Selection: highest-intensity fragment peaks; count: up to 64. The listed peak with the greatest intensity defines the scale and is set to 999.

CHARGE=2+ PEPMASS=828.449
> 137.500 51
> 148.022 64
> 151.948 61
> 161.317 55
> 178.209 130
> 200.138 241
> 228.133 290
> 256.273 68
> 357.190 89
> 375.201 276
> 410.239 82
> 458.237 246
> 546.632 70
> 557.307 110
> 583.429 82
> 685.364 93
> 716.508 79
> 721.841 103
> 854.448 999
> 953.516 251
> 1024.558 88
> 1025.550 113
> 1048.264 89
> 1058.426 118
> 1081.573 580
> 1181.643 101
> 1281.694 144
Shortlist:
1. NLFTVGAVPEVARPW: highly likely
Share of listed intensity explained: 73% | Bonds covered: 6 of 14 | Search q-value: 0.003 | Source protein: Fatty acid synthase (MSMEI_4637, I7GCU8) | Position in protein: 386-400 | Measured neutral mass: 1654.883 Da | Peptide ends: one end was not made by the enzyme | Order taken from the database: N1-L2, T4-V5, P9-W15
Marked peaks: 200.14 -> a(2) | 228.13 -> b(2) | 357.19 -> b(3)-18 | 375.20 -> b(3) | 458.24 -> b(4)-18 | 557.31 -> b(5)-18 | 685.36 -> b(7)-18 | 854.45 -> y(7) | 953.52 -> y(8) | 1024.56 -> y(9) | 1081.57 -> y(10) | 1281.69 -> y(12)

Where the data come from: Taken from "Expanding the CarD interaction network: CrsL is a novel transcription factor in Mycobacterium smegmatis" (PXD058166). The biological material was derived from Mycolicibacterium smegmatis. Sample conditions: material: cells; genotype: ApeB-FLAG; treatment: anhydrotetracycline induction; dose: 10 ng/mL anhydrotetracycline; time: exponential phase (6 h); medium: Middlebrook 7H9 with 0.2% glycerol and 0.05% Tween 80; extract: anti-FLAG immunoprecipitation eluate. The digesting enzyme was trypsin. Acquisition details: instrument Orbitrap Fusion Lumos, fragmentation HCD.